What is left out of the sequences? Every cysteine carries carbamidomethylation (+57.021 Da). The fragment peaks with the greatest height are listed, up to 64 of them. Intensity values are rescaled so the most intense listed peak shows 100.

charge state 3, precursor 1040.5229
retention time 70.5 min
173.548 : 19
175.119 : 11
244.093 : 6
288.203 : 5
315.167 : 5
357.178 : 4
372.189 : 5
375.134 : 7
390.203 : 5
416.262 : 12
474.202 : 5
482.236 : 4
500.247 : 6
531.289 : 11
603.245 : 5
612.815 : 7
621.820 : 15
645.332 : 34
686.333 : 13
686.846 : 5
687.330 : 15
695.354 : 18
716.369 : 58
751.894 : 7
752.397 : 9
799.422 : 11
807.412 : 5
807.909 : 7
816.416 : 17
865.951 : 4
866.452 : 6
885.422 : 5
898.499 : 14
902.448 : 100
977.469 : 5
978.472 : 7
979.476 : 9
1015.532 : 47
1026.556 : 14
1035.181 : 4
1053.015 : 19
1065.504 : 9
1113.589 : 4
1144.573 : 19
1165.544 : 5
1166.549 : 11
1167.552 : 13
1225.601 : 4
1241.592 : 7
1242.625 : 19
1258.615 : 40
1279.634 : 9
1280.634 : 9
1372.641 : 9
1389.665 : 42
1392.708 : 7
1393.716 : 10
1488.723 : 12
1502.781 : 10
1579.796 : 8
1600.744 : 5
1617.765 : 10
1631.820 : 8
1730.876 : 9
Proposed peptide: VNTLNKEVQSEFIEVMNEIWANDQIR
Estimated confidence: 99%
Mods: none; Formula: C136H215N37O45S; Theoretical neutral mass: 3118.5393 Da; Precursor error: +2.4 ppm; Intensity explained: 82%; Protein match: Trifunctional enzyme subunit alpha, mitochondrial (Hadha, Q8BMS1); Position in protein: 61-86; Organism: Mus musculus; Order taken from the database: V1-T3, L4-E7
Peaks accounted for:
173.548 : 19 <n/a>
175.119 : 11 <y1>
244.093 : 6 <NE internal>
288.203 : 5 <y2>
315.167 : 5 <b3>
357.178 : 4 <EVQ internal>
372.189 : 5 <NKE internal>
375.134 : 7 <MNE internal>
390.203 : 5 <EFI internal>
416.262 : 12 <y3>
474.202 : 5 <EVMN internal>
482.236 : 4 <n/a>
500.247 : 6 <EIWA internal>
531.289 : 11 <y4>
603.245 : 5 <n/a>
612.815 : 7 <b11-18(2+)>
621.820 : 15 <b11(2+)>
645.332 : 34 <y5>
686.333 : 13 <y11-18(2+)>
686.846 : 5 <b12-17(2+)>
687.330 : 15 <n/a>
695.354 : 18 <b12(2+)>
716.369 : 58 <y6>
751.894 : 7 <b13(2+)>
752.397 : 9 <b13(2+) isotope>
799.422 : 11 <b7>
807.412 : 5 <b14-18(2+)>
807.909 : 7 <b14-17(2+)>
816.416 : 17 <b14(2+)>
865.951 : 4 <b15(2+)>
866.452 : 6 <b15(2+) isotope>
885.422 : 5 <y7-17>
898.499 : 14 <b8>
902.448 : 100 <y7>
977.469 : 5 <n/a>
978.472 : 7 <n/a>
979.476 : 9 <n/a>
1015.532 : 47 <y8>
1026.556 : 14 <b9>
1035.181 : 4 <n/a>
1053.015 : 19 <b18(2+)>
1065.504 : 9 <n/a>
1113.589 : 4 <b10>
1144.573 : 19 <y9>
1165.544 : 5 <n/a>
1166.549 : 11 <n/a>
1167.552 : 13 <n/a>
1225.601 : 4 <n/a>
1241.592 : 7 <y10-17>
1242.625 : 19 <b11>
1258.615 : 40 <y10>
1279.634 : 9 <n/a>
1280.634 : 9 <y21-18(2+)>
1372.641 : 9 <y11-17>
1389.665 : 42 <y11>
1392.708 : 7 <n/a>
1393.716 : 10 <n/a>
1488.723 : 12 <y12>
1502.781 : 10 <b13>
1579.796 : 8 <n/a>
1600.744 : 5 <y13-17>
1617.765 : 10 <y13>
1631.820 : 8 <b14>
1730.876 : 9 <n/a>

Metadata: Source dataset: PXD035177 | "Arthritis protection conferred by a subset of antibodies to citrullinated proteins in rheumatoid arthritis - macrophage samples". Origin (species): Mus musculus. Peptides were produced with trypsin as the protease. Fragmentation by HCD; spectra measured on Orbitrap Fusion Lumos.